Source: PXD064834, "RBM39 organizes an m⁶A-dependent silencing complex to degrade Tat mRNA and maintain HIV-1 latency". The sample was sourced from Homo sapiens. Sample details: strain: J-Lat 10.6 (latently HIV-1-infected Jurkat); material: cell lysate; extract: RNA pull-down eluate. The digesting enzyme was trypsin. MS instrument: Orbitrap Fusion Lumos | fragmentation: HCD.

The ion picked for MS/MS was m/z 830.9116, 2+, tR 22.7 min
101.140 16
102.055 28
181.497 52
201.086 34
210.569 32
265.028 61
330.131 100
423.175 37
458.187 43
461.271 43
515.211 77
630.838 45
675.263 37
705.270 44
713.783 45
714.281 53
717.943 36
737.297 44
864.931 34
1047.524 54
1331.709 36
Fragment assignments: 102.055: a1; 201.086: b2; 330.131: b3; 458.187: b5; 461.271: y5; 515.211: b6; 630.838: y14++; 1047.524: y11; 1331.709: y15
Likeliest peptide: (+27.99)-TAEAGGVTGKGQDGIGSK 0.35
Measured neutral mass: 1659.809 Da